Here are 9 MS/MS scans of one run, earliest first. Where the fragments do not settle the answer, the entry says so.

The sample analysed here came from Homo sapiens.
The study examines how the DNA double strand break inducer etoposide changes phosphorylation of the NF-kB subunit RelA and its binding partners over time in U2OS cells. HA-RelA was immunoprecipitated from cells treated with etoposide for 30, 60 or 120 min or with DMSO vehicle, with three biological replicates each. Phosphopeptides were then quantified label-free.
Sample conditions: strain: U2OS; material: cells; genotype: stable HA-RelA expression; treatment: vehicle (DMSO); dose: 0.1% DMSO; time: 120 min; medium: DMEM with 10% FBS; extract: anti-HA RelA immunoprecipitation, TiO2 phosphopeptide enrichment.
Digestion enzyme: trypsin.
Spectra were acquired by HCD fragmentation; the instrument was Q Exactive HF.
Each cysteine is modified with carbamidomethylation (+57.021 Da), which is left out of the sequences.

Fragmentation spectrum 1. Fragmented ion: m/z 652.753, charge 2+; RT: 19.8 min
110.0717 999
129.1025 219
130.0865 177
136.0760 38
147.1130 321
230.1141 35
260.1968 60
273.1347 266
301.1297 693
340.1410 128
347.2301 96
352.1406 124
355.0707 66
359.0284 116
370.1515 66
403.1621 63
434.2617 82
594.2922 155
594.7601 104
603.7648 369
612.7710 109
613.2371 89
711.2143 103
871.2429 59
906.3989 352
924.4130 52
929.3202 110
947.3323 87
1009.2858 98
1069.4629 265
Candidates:
- HYS[+79.9663]QDCSSIK | 99%
Cleavages seen: 6 of 9 | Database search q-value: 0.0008 | Protein match: Rho GTPase-activating protein 23 (ARHGAP23, Q9P227) | Location: 596-605
Peak assignments: 110.07 immonium H, 129.10 y1-18, 130.09 y1-17, 136.08 immonium Y, 147.11 y1, 260.20 y2, 273.13 a2, 301.13 b2, 347.23 y3, 370.15 b3-98, 434.26 y4, 594.29 y5, 603.76 parent-98^2+, 613.24 b5-98, 711.21 b5, 871.24 b6, 906.40 y8-98, 947.33 b8-98, 1069.46 y9-98

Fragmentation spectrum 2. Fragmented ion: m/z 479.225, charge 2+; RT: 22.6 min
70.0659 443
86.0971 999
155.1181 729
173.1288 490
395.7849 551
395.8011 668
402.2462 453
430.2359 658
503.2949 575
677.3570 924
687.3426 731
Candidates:
- S[+79.9663]ISSTVQR | 90%
Cleavages seen: 3 of 7 | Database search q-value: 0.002 | Protein match: Inactive rhomboid protein 2 (RHBDF2, Q6PJF5) | Location: 385-392
Peak assignments: 86.10 immonium L/I, 402.25 y3, 430.24 parent-98^2+, 503.29 y4, 677.36 y6

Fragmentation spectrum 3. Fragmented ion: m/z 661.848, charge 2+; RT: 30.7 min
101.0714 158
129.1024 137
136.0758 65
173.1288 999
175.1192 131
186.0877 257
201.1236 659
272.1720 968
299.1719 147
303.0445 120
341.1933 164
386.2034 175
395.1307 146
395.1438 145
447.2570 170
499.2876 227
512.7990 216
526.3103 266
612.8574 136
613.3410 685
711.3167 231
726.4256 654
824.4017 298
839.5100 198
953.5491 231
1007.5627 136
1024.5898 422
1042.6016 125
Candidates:
- TVANLLSGKS[+79.9663]PR | 99%
Cleavages seen: 6 of 11 | Protein match: Treacle protein (TCOF1, Q13428) | Location: 147-158
Peak assignments: 173.13 a2, 175.12 y1, 186.09 int AN, 201.12 b2, 272.17 y2, 299.17 int ANL, 341.19 y3-98, 386.20 b4, 499.29 b5, 512.80 y10-98^2+, 526.31 y5-98, 612.86 parent-98^2+, 613.34 y6-98, 711.32 y6, 726.43 y7-98, 824.40 y7, 839.51 y8-98, 953.55 b10-98, 1024.59 y10-98

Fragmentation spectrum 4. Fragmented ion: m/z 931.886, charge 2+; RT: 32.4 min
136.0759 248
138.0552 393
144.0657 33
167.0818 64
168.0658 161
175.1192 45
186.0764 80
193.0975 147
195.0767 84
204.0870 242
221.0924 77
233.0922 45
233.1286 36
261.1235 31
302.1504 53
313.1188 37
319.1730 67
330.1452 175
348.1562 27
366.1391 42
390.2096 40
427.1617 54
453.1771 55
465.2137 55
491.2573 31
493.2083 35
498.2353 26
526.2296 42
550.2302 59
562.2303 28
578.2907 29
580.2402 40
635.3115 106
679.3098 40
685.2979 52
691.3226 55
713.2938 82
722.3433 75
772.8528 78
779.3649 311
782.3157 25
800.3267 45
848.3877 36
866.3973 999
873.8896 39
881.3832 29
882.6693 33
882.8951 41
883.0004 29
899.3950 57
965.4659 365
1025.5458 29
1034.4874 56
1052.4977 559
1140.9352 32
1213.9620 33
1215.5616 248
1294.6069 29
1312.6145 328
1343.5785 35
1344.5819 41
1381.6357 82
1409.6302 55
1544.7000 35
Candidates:
- GYYS[+79.9663]PYSVSGSGSTAGSR | 99%
Cleavages seen: 14 of 17 | Protein match: Plectin (PLEC, Q15149) | Location: 4610-4627
Peak assignments: 136.08 immonium Y, 175.12 y1, 193.10 a2, 221.09 b2, 233.13 int PY-28, 261.12 int PY, 319.17 y3, 330.15 int PYS-18, 348.16 int PYS, 390.21 y4, 453.18 b4-98, 491.26 y5, 550.23 b5-98, 578.29 y6, 635.31 y7, 691.32 y15-98^2+, 713.29 b6-98, 722.34 y8, 772.85 y16-98^2+, 779.36 y9, 800.33 b7-98, 848.39 y10-18, 866.40 y10, 882.90 parent-98^2+, 899.40 b8-98, 965.47 y11, 1034.49 y12-18, 1052.50 y12, 1215.56 y13, 1294.61 y14-18, 1312.61 y14, 1381.64 y15-98, 1544.70 y16-98

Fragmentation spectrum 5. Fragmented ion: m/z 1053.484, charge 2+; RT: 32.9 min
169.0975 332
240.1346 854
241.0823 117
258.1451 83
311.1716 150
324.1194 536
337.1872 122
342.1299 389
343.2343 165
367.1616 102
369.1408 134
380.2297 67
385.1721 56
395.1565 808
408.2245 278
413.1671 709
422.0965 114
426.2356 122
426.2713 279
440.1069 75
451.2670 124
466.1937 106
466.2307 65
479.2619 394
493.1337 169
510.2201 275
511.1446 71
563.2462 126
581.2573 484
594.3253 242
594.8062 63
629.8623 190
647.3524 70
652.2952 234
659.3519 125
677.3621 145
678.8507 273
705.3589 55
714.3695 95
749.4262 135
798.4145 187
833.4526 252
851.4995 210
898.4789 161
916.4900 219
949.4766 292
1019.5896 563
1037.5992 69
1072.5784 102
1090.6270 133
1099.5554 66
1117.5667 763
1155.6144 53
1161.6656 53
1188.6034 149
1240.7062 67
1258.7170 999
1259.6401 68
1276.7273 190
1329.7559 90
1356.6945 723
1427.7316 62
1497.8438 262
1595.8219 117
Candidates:
- [+42.0106]-S[+79.9663]ETAPAAPAAPAPAEKT[+79.9663]PVK | 95%
Cleavages seen: 9 of 19 | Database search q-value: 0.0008 | Protein match: Histone H1.4 (H1-4, P10412) | Location: 2-21
Peak assignments: 169.10 int AP, 240.13 int APA, 241.08 b2-98, 258.15 int EK, 311.17 int APAA, 337.19 int PAAP, 342.13 b3-98, 343.23 y3, 408.22 int PAAPA, 413.17 b4-98, 422.10 b3-18, 426.24 int PAEK, 426.27 y4-98, 440.11 b3, 466.23 int PAPAE, 479.26 int PAAPAA, 493.13 b4-18, 510.22 b5-98, 511.14 b4, 581.26 b6-98, 594.33 int PAPAEK, 594.81 y11^2+, 629.86 y13-98^2+, 652.30 b7-98, 678.85 y13^2+, 705.36 y14-18^2+, 714.37 y14^2+, 749.43 y16-98^2+, 798.41 y16^2+, 851.50 y8-98, 949.48 y8, 1019.59 y10-98, 1090.63 y11-98, 1099.56 y10-18, 1117.57 y10, 1161.67 y12-98, 1188.60 y11, 1258.72 y13-98, 1259.64 y12, 1329.76 y14-98, 1356.69 y13, 1427.73 y14, 1497.84 y16-98, 1595.82 y16

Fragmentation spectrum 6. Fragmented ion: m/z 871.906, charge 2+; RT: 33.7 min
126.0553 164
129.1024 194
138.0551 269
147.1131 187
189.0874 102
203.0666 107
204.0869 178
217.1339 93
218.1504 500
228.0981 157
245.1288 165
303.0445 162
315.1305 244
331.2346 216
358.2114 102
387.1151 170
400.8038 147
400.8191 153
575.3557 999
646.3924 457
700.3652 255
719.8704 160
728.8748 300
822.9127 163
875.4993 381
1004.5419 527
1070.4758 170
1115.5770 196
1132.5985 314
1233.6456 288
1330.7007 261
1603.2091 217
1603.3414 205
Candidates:
- STGS[+79.9663]PTQETQAPFIAK | 99%
Cleavages seen: 11 of 15 | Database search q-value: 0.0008 | Protein match: Isoform 2 of Zinc finger protein 185 (ZNF185, O15231-2) | Location: 63-78
Peak assignments: 129.10 y1-18, 147.11 y1, 189.09 b2, 217.13 int PF-28, 218.15 y2, 228.10 b3-18, 245.13 int PF, 315.13 b4-98, 331.23 y3, 358.21 int PFI, 575.36 y5, 646.39 y6, 700.37 y13-98^2+, 728.87 y14-98^2+, 822.91 parent-98^2+, 875.50 y8, 1004.54 y9, 1070.48 b11-98, 1115.58 y10-17, 1132.60 y10, 1233.65 y11, 1330.70 y12

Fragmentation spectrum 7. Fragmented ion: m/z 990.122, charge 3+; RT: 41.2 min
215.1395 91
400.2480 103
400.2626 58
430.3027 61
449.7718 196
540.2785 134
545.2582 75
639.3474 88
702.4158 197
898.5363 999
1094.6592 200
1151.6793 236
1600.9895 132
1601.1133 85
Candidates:
- TLENSPISSCDTS[+79.9663]DTEGPVPVNSAAVLK | 20%
- TLENSPIS[+79.9663]SCDTSDTEGPVPVNSAAVLK | 20%
- TLENSPISS[+79.9663]CDTSDTEGPVPVNSAAVLK | 20%
- TLENSPISSCDT[+79.9663]SDTEGPVPVNSAAVLK | 10%
Peak assignments for the leading candidate: 215.14 b2, 430.30 y4, 449.77 y9^2+, 540.28 int PVNSAA, 545.26 b5, 702.42 y7, 898.54 y9, 1094.66 y11, 1151.68 y12

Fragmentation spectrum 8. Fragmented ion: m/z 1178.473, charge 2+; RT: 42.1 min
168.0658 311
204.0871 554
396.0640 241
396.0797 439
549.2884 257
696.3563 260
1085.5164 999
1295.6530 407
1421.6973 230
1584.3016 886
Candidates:
- TEDTDCDGS[+79.9663]PLPEYFTEATK | 85%
Cleavages seen: 4 of 19 | Protein match: Tyrosine-protein phosphatase non-receptor type 13 (PTPN13, Q12923) | Location: 2099-2118
Peak assignments: 549.29 y5, 696.36 y6, 1085.52 y9, 1295.65 y11, 1421.70 y13-98

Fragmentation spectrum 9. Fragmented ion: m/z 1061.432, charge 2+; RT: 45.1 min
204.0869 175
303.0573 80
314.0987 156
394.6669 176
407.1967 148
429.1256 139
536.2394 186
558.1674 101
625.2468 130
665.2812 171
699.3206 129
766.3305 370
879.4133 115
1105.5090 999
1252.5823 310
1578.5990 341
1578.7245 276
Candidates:
- LTDS[+79.9663]EDEFPEITEEMEK | 65%
- LT[+79.9663]DSEDEFPEITEEMEK | 25%
Protein match: Sentrin-specific protease 1 (SENP1, Q9P0U3) | Location: 413-429
Peak assignments for the leading candidate: 407.20 y3, 536.24 y4, 665.28 y5, 699.32 int PEITEE, 766.33 y6, 879.41 y7, 1105.51 y9, 1252.58 y10